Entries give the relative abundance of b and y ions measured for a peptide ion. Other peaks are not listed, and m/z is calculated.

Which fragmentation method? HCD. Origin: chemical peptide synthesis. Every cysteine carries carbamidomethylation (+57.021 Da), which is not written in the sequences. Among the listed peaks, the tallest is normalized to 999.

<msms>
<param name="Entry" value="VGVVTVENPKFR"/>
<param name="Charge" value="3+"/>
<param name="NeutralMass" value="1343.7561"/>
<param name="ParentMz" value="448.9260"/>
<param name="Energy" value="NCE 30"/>
<masses>157.097 175.119 256.166 274.171 322.187 331.193 355.234 395.714 445.248 450.282 456.282 495.772 545.306 547.335 585.830 594.840 623.351 661.378 790.421 889.489 990.537 1089.605</masses>
<heights>300 90 320 20 60 70 20 130 310 20 20 999 699 360 20 70 310 280 529 250 300 50</heights>
<ann>"b2" "y1" "b3" "y4^2" "y2" "y5^2" "b4" "y6^2" "y7^2" "y3" "b5" "y8^2" "y9^2" "y4" "b11^2" "y10^2" "y11^2" "y5" "y6" "y7" "y8" "y9"</ann>
</msms>

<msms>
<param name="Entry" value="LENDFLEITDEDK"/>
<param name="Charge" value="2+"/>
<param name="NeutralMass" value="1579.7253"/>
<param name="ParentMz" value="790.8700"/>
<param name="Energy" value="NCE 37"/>
<masses>147.113 243.134 262.140 391.182 472.204 506.209 607.257 619.272 720.341 849.384 962.468 1109.536</masses>
<heights>320 999 430 380 190 490 959 130 500 579 400 200</heights>
<ann>"y1" "b2" "y2" "y3" "b4" "y4" "y5" "b5" "y6" "y7" "y8" "y9"</ann>
</msms>

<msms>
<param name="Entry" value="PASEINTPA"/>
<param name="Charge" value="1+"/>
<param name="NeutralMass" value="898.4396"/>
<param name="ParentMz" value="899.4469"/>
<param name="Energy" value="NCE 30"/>
<masses>169.097 187.108 256.129 385.172 498.256 612.299 713.346</masses>
<heights>130 240 150 999 380 280 390</heights>
<ann>"b2" "y2" "b3" "b4" "b5" "b6" "b7"</ann>
</msms>

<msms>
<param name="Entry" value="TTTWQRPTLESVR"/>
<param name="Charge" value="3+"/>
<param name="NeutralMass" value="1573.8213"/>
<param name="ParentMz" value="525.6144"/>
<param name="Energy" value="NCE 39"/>
<masses>175.119 203.103 274.187 361.219 401.227 479.277 490.262 543.307 603.346 636.346 686.870 704.394 737.394 801.446</masses>
<heights>210 130 40 200 40 120 110 430 70 649 999 70 160 519</heights>
<ann>"y1" "b2" "y2" "y3" "y7^2" "y8^2" "y4" "y9^2" "y5" "y10^2" "y11^2" "y6" "y12^2" "y7"</ann>
</msms>

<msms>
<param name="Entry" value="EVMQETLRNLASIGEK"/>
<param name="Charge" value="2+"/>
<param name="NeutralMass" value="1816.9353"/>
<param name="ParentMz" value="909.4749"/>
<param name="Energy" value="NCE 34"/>
<masses>147.113 229.118 276.155 333.177 446.261 488.217 533.293 551.271 604.330 607.814 729.899 795.419 844.954 1100.642 1285.657 1330.733 1372.689 1458.791 1485.773 1542.794 1589.832 1671.837</masses>
<heights>675 459 189 999 243 81 351 81 162 81 108 243 108 108 270 189 297 513 108 135 108 81</heights>
<ann>"y1" "b2" "y2" "y3" "y4" "b4" "y5" "b9^2" "y6" "b10^2" "y13^2" "y14^2" "y15^2" "y10" "b11" "y12" "b12" "y13" "b13" "b14" "y14" "b15"</ann>
</msms>

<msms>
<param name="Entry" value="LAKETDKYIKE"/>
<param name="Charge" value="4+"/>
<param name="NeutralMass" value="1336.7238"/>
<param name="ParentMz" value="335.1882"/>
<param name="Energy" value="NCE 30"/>
<masses>148.060 185.128 276.155 276.655 340.703 385.208 389.239 398.216 408.887 442.266 448.740 513.261 552.303 577.309 680.398 795.425 896.472 949.499 1025.515</masses>
<heights>629 50 999 70 110 120 330 40 190 20 150 150 270 140 70 70 120 40 40</heights>
<ann>"y1" "b2" "y2" "y4^2" "y5^2" "y9^3" "y3" "y6^2" "y10^3" "b4" "y7^2" "y8^2" "y4" "y9^2" "y5" "y6" "y7" "b8" "y8"</ann>
</msms>

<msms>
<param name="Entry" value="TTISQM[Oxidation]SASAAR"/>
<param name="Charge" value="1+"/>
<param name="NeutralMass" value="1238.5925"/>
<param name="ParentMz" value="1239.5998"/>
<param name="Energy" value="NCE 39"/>
<masses>175.119 203.103 246.156 316.187 317.193 403.219 404.225 475.262 531.277 562.294</masses>
<heights>999 250 160 110 360 120 180 629 90 410</heights>
<ann>"y1" "b2" "y2" "b3" "y3" "b4" "y4" "y5" "b5" "y6"</ann>
</msms>